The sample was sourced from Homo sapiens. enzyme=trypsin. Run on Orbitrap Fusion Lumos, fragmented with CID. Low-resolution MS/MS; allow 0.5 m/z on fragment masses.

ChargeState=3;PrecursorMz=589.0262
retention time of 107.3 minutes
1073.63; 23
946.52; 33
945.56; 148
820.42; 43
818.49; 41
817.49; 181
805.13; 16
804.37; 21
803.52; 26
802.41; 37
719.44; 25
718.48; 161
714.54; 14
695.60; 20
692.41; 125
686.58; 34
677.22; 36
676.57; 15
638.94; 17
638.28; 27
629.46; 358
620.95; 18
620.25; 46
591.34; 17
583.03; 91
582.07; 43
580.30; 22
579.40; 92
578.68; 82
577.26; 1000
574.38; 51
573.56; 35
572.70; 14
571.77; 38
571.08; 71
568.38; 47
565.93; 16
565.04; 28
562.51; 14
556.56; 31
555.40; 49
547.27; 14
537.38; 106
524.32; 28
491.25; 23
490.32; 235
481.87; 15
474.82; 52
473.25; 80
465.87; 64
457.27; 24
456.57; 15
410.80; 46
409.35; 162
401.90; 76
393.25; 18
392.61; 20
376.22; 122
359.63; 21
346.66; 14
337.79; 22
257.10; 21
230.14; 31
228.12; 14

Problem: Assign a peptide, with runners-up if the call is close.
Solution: (tmt)-IVIYVQQTTNK(tmt), very strong, 99%

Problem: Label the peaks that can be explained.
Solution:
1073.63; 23 b7
946.52; 33 b6 isotope
945.56; 148 b6
820.42; 43 y5
818.49; 41 b5 isotope
817.49; 181 b5
805.13; 16 n/a
804.37; 21 n/a
803.52; 26 n/a
802.41; 37 y5-18
719.44; 25 b4 isotope
718.48; 161 b4
714.54; 14 n/a
695.60; 20 n/a
692.41; 125 y4
686.58; 34 n/a
677.22; 36 n/a
676.57; 15 n/a
638.94; 17 n/a
638.28; 27 n/a
629.46; 358 b9-18(2+)
620.95; 18 n/a
620.25; 46 n/a
591.34; 17 y3
583.03; 91 prec-18(3+)
582.07; 43 n/a
580.30; 22 n/a
579.40; 92 n/a
578.68; 82 n/a
577.26; 1000 n/a
574.38; 51 y3-17
573.56; 35 n/a
572.70; 14 n/a
571.77; 38 n/a
571.08; 71 n/a
568.38; 47 n/a
565.93; 16 n/a
565.04; 28 n/a
562.51; 14 n/a
556.56; 31 n/a
555.40; 49 b3
547.27; 14 n/a
537.38; 106 b3-18 or b7(2+)
524.32; 28 y7(2+)
491.25; 23 y2 isotope
490.32; 235 y2
481.87; 15 n/a
474.82; 52 y6(2+)
473.25; 80 b6(2+) or y2-17
465.87; 64 n/a
457.27; 24 n/a
456.57; 15 n/a
410.80; 46 y5(2+)
409.35; 162 b5(2+)
401.90; 76 n/a
393.25; 18 n/a
392.61; 20 n/a
376.22; 122 y1
359.63; 21 n/a
346.66; 14 n/a
337.79; 22 n/a
257.10; 21 n/a
230.14; 31 n/a
228.12; 14 n/a

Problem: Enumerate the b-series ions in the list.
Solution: b3, b4, b5, b6 and b7.

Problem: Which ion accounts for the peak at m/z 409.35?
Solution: m/z 409.35: b5(2+), the first 5 residues (IVIYV), charge 2+.

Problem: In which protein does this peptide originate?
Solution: Rab GTPase-activating protein 1 (RABGAP1, Q9Y3P9), residues 329 to 339.

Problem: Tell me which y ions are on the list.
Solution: y1, y2, y3, y4, y5, y6 and y7.